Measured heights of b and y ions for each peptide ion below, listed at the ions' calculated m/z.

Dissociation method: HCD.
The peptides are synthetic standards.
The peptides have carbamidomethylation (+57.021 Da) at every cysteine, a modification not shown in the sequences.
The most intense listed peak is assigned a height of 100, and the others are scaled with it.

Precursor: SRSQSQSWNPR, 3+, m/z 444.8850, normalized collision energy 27
136.589 -> 1 = y2^2
175.119 -> 6 = y1
230.119 -> 2 = b4^2
244.140 -> 4 = b2
272.172 -> 36 = y2
273.635 -> 15 = b5^2
286.651 -> 2 = y4^2
330.167 -> 2 = y5^2
331.172 -> 5 = b3
337.664 -> 1 = b6^2
381.180 -> 6 = b7^2
386.215 -> 44 = y3
459.231 -> 37 = b4
546.263 -> 24 = b5
572.294 -> 54 = y4
659.326 -> 100 = y5
674.322 -> 19 = b6
761.354 -> 14 = b7
787.385 -> 8 = y6

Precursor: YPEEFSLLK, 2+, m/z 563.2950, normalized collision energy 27
147.113 -> 7 = y1
260.197 -> 3 = y2
261.123 -> 7 = b2
304.194 -> 1 = y5^2
373.281 -> 1 = y3
390.166 -> 2 = b3
433.237 -> 1 = y7^2
460.313 -> 2 = y4
481.763 -> 100 = y8^2
519.209 -> 2 = b4
607.381 -> 5 = y5
666.277 -> 1 = b5
736.424 -> 9 = y6
753.309 -> 1 = b6
865.467 -> 24 = y7
962.519 -> 20 = y8
979.477 -> 1 = b8

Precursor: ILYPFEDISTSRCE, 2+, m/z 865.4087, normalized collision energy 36
227.175 -> 73 = b2
308.091 -> 10 = y2
390.239 -> 1 = b3
464.192 -> 6 = y3
551.224 -> 14 = y4
652.272 -> 21 = y5
670.793 -> 9 = y11^2
739.304 -> 74 = y6
752.325 -> 3 = y12^2
852.388 -> 81 = y7
967.415 -> 53 = y8
1096.458 -> 59 = y9
1243.526 -> 52 = y10
1340.579 -> 100 = y11
1503.642 -> 16 = y12
1616.726 -> 1 = y13

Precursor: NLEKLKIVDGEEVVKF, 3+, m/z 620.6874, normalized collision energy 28
166.086 -> 26 = y1
228.134 -> 35 = b2
243.140 -> 2 = b4^2
294.181 -> 47 = y2
357.177 -> 11 = b3
393.250 -> 12 = y3
420.271 -> 9 = b7^2
469.805 -> 7 = b8^2
485.272 -> 2 = b4
492.318 -> 5 = y4
511.264 -> 3 = y9^2
527.319 -> 12 = b9^2
555.830 -> 2 = b10^2
598.356 -> 10 = b5
621.361 -> 100 = y5
631.853 -> 5 = y11^2
684.872 -> 36 = b12^2
688.395 -> 8 = y12^2
726.451 -> 11 = b6
734.406 -> 49 = b13^2
750.403 -> 3 = y6
752.443 -> 12 = y13^2
783.940 -> 20 = b14^2
807.425 -> 18 = y7
816.964 -> 41 = y14^2
839.535 -> 8 = b7
847.988 -> 5 = b15^2
873.506 -> 2 = y15^2
922.452 -> 35 = y8
938.603 -> 4 = b8
1021.520 -> 14 = y9
1053.630 -> 2 = b9
1134.604 -> 5 = y10
1368.737 -> 2 = b12
1467.805 -> 3 = b13

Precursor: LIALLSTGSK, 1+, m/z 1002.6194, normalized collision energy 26
147.113 -> 5 = y1
227.175 -> 9 = b2
298.213 -> 40 = b3
392.214 -> 39 = y4
411.297 -> 60 = b4
479.246 -> 100 = y5
524.381 -> 27 = b5
592.330 -> 49 = y6
611.413 -> 8 = b6
705.414 -> 40 = y7
769.482 -> 8 = b8
776.451 -> 47 = y8
856.514 -> 18 = b9

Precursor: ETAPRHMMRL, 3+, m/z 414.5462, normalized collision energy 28
132.102 -> 3 = y1
231.098 -> 2 = b2
275.646 -> 2 = y4^2
288.203 -> 2 = y2
344.175 -> 4 = y5^2
419.243 -> 19 = y3
422.226 -> 12 = y6^2
470.752 -> 100 = y7^2
506.271 -> 74 = y8^2
550.284 -> 26 = y4
555.768 -> 4 = b9^2
556.794 -> 37 = y9^2
687.343 -> 8 = y5

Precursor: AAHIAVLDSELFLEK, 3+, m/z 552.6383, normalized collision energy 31
143.081 -> 1 = b2
147.113 -> 10 = y1
232.634 -> 1 = b5^2
268.658 -> 1 = y4^2
276.155 -> 21 = y2
280.140 -> 24 = b3
282.169 -> 1 = b6^2
325.200 -> 3 = y5^2
338.711 -> 3 = b7^2
389.239 -> 26 = y3
393.224 -> 22 = b4
396.224 -> 3 = b8^2
433.237 -> 2 = y7^2
439.740 -> 2 = b9^2
464.262 -> 61 = b5
536.308 -> 52 = y4
560.803 -> 1 = b11^2
563.330 -> 100 = b6
632.345 -> 1 = y11^2
649.392 -> 56 = y5
676.414 -> 20 = b7
778.435 -> 20 = y6
791.441 -> 19 = b8
865.467 -> 33 = y7
878.473 -> 6 = b9
980.494 -> 34 = y8
1007.516 -> 9 = b10
1093.578 -> 3 = y9
1120.600 -> 2 = b11

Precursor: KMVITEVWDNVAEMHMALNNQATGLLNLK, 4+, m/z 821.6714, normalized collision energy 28
147.113 -> 10 = y1
244.166 -> 4 = y4^2
260.143 -> 3 = b2
260.197 -> 11 = y2
359.211 -> 13 = b3
374.240 -> 24 = y3
379.742 -> 7 = y7^2
472.295 -> 17 = b4
479.290 -> 4 = y9^2
487.324 -> 19 = y4
494.270 -> 3 = b8^2
573.343 -> 7 = b5
600.408 -> 9 = y5
608.805 -> 15 = b10^2
657.429 -> 49 = y6
658.339 -> 9 = b11^2
702.385 -> 18 = b6
758.477 -> 100 = y7
776.371 -> 4 = b20^3
801.454 -> 36 = b7
829.514 -> 65 = y8
892.429 -> 7 = b15^2
904.448 -> 4 = y24^3
949.485 -> 4 = y17^2
957.573 -> 7 = y9
957.949 -> 5 = b16^2
985.003 -> 11 = y18^2
987.533 -> 11 = b8
993.468 -> 18 = b17^2
1034.537 -> 5 = y19^2
1050.010 -> 14 = b18^2
1071.616 -> 5 = y10
1091.559 -> 5 = y20^2
1102.560 -> 14 = b9
1107.031 -> 16 = b19^2
1164.053 -> 7 = b20^2
1216.603 -> 22 = b10
1228.082 -> 4 = b21^2
1315.672 -> 4 = b11

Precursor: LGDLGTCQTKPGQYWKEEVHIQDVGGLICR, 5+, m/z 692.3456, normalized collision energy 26
171.113 -> 51 = b2
175.119 -> 5 = y1
286.140 -> 100 = b3
335.150 -> 3 = y2
399.224 -> 10 = b4
448.234 -> 6 = y3
456.245 -> 5 = b5
456.247 -> 5 = y12^3
509.261 -> 4 = y9^2
557.293 -> 2 = b6
565.803 -> 7 = y10^2
584.974 -> 2 = y15^3
618.339 -> 7 = y5
634.332 -> 2 = y11^2
647.000 -> 4 = y16^3
675.361 -> 35 = y6
683.867 -> 33 = y12^2
701.354 -> 3 = y17^3
748.388 -> 5 = y13^2
774.429 -> 13 = y7
776.707 -> 6 = b20^3
795.399 -> 37 = y20^3
812.909 -> 13 = y14^2
814.402 -> 7 = b21^3
871.780 -> 9 = y22^3
876.957 -> 9 = y15^2
889.456 -> 20 = y8
895.431 -> 5 = b23^3
914.466 -> 7 = y23^3
967.809 -> 10 = y24^3
969.996 -> 5 = y16^2
981.973 -> 4 = b17^2
1001.492 -> 4 = y25^3
1017.515 -> 13 = y9
1020.499 -> 12 = y26^3
1192.594 -> 4 = y20^2

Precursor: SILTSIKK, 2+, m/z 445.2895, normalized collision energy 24
147.113 -> 5 = y1
201.123 -> 53 = b2
275.208 -> 4 = y2
288.689 -> 1 = y5^2
314.207 -> 7 = b3
345.231 -> 20 = y6^2
388.292 -> 2 = y3
401.773 -> 5 = y7^2
415.255 -> 4 = b4
475.324 -> 10 = y4
502.287 -> 1 = b5
576.372 -> 35 = y5
615.371 -> 1 = b6
689.456 -> 100 = y6
743.466 -> 1 = b7
802.540 -> 1 = y7

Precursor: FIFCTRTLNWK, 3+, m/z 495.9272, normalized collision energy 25
147.113 -> 1 = y1
261.160 -> 6 = b2
333.192 -> 1 = y2
408.228 -> 1 = b3
409.238 -> 1 = y6^2
413.207 -> 1 = b6^2
447.235 -> 1 = y3
459.761 -> 1 = y7^2
539.777 -> 5 = y8^2
560.319 -> 1 = y4
568.259 -> 1 = b4
577.295 -> 1 = b9^2
613.311 -> 100 = y9^2
661.367 -> 1 = y5
669.853 -> 13 = y10^2
817.468 -> 1 = y6
918.516 -> 1 = y7
1078.546 -> 1 = y8
1153.582 -> 1 = b9

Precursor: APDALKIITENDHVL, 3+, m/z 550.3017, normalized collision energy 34
132.102 -> 17 = y1
169.097 -> 39 = b2
231.170 -> 27 = y2
284.124 -> 87 = b3
355.161 -> 22 = b4
355.216 -> 5 = b7^2
368.229 -> 31 = y3
411.758 -> 2 = b8^2
414.198 -> 3 = y7^2
468.245 -> 22 = b5
470.740 -> 3 = y8^2
483.256 -> 20 = y4
527.282 -> 13 = y9^2
591.330 -> 17 = y10^2
596.340 -> 19 = b6
597.299 -> 22 = y5
641.338 -> 5 = b12^2
647.872 -> 9 = y11^2
683.390 -> 15 = y12^2
709.424 -> 33 = b7
709.867 -> 9 = b13^2
726.342 -> 30 = y6
740.904 -> 45 = y13^2
789.430 -> 9 = y14^2
822.508 -> 7 = b8
827.389 -> 100 = y7
940.473 -> 57 = y8
1053.557 -> 36 = y9
1181.652 -> 10 = y10
1281.668 -> 7 = b12